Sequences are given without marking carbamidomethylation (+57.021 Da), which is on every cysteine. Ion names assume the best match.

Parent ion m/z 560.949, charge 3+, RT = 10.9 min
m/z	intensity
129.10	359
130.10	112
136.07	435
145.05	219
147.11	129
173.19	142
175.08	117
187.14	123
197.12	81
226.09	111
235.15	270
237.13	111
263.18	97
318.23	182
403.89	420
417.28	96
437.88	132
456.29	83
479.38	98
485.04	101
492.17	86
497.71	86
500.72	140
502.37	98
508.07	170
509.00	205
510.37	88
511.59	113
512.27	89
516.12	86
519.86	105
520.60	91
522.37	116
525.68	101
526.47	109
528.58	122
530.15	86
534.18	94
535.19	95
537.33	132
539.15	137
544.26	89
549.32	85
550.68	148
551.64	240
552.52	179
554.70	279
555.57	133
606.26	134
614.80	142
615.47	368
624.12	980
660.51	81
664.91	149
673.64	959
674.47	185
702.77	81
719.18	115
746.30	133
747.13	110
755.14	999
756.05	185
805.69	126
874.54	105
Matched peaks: 175.08 = y1 +R, 417.28 = y3 +NK, 874.54 = y7, 437.88 = y7 2+, 502.37 = y8 2+ +E, 624.12 = y10 2+ +EN, 673.64 = y11 2+ +V, 755.14 = y12 2+ +Y, 805.69 = y13 2+ +T, 173.19 = b2 +AT, 403.89 = b7 2+, 318.23 = b3-H2O, 145.05 = a2, 136.07 = Imm-Y
Sequence: ATYVENETNNKNKR (prob. 0.99)
PTMs: none
Theoretical neutral mass: 1679.8227 Da
Share of listed intensity explained: 43%
Bonds covered: 8 of 13
Taxon: Exaiptasia diaphana
Neutral mass: 1679.825 Da

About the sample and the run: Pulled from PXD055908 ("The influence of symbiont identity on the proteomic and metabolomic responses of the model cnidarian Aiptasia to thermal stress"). organism=Exaiptasia diaphana. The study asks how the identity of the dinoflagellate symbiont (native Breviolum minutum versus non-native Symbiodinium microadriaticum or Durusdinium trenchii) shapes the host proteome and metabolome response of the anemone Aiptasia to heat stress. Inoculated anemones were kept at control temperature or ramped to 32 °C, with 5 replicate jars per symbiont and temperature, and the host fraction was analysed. Sample details: material: host tissue fraction (symbionts removed). Protein digestion was performed with trypsin. Instrument = Orbitrap Fusion Lumos; fragmentation = HCD. The fragment scans are low resolution (about ±0.5 m/z).